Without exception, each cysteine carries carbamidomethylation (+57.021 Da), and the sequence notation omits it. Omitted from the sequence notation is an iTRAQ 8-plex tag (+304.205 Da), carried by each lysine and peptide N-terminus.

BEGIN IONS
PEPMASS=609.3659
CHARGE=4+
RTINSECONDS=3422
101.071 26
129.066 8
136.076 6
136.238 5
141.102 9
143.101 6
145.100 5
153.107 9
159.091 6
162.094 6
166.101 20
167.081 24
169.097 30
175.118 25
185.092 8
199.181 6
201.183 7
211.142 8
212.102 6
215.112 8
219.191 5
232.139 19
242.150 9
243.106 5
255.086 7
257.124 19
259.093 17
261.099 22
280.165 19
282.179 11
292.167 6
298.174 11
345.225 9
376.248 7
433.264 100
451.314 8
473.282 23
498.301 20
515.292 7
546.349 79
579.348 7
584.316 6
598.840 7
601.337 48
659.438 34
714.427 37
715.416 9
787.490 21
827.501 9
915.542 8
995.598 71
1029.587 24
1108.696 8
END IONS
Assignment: QIIQQNPSLLPALLQQIGR - firm, 99%
Elemental formula: C102[13C]7H188N31[15N]O30
Precursor mass error: -1.2 ppm
Intensity explained: 81%
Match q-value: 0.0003
Observed mass: 2433.434 Da
Residues the ladder does not order: P7-L9, P11-A12
Explained peaks:
433.264,b1
546.349,b2
995.598,y9
601.337,y5
714.427,y6
659.438,b3
169.097,internal-PA
101.071,Imm-Q
175.118,y1
167.081,internal-PS-H2O
1029.587,b6
473.282,y4
787.490,b4
498.301,y9++
232.139,y2
257.124,internal-QQ
280.165,internal-PSL-H2O
282.179,internal-LPA
298.174,internal-PSL
345.225,y3
242.150,internal-IQ
827.501,y7
141.102,internal-PA-CO
1108.696,y10
211.142,internal-LP
185.092,internal-PS
215.112,y2-NH3
915.542,b5
579.348,internal-PSLLPA
584.316,y5-NH3
212.102,internal-NP
243.106,internal-QN

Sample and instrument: The protease used was trypsin. Instrument for these spectra: Q Exactive.